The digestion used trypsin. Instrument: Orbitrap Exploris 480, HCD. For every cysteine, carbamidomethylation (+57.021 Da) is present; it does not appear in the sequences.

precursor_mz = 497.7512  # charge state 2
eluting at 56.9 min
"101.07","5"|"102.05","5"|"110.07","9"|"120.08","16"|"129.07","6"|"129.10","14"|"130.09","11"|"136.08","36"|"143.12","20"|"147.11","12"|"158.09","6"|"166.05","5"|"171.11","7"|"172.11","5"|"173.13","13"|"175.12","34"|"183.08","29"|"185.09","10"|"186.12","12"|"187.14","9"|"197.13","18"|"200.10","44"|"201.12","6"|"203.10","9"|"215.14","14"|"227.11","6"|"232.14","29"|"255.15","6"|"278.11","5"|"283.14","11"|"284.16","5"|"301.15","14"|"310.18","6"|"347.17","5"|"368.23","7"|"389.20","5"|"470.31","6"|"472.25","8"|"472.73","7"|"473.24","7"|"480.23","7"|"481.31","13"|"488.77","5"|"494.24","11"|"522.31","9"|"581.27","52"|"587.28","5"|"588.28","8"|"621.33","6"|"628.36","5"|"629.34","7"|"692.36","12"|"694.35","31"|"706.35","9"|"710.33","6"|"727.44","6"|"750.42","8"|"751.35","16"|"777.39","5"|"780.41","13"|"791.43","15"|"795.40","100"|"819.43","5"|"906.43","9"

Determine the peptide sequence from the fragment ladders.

Charge 2+ and m/z 497.7512 put the neutral mass of the precursor at 993.488 Da.

In the y series, reading runs from the C-terminus and begins at water plus a proton (19.018):
y1 175.12: +156.10 = R
y2 232.14: +57.02 = G
y3 347.17: +115.03 = tentatively D
y4 494.24: +147.07 = F
y5 581.27: +87.03 = S
y6 694.35: +113.08 = L/I
y7 795.40: +101.05 = T
Subtract the last y ion from the whole peptide (MH+): 199.10 = possibly A + Q

b series, N-terminal end first, starting from the mass of a proton (1.007):
b2 200.10: +199.09 = possibly A + Q
b3 301.15: +101.05 = T

What the steps support is {199.09}TLSF{115.03}GR; they leave the rest open. Each L may be isoleucine.

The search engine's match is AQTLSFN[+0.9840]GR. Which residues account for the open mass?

199.09 = AQ (calculated 199.096)
115.03 = N[+0.9840] (calculated 115.027)
Calculated mass 993.488 Da; observed 993.488 Da.

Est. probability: 99%
What each peak is: 101.07 -> imm Q; 120.08 -> imm F; 158.09 -> y1-NH3; 172.11 -> a2; 173.13 -> internal LS-CO; 175.12 -> y1; 183.08 -> b2-NH3; 187.14 -> internal TL-CO; 197.13 -> internal TL-H2O; 200.10 -> b2; 201.12 -> internal LS; 215.14 -> internal TL; 232.14 -> y2; 283.14 -> b3-H2O; 301.15 -> b3; 347.17 -> y3; 389.20 -> y7-H2O 2+; 494.24 -> y4; 581.27 -> y5; 694.35 -> y6; 777.39 -> y7-H2O; 795.40 -> y7; 906.43 -> y8-NH3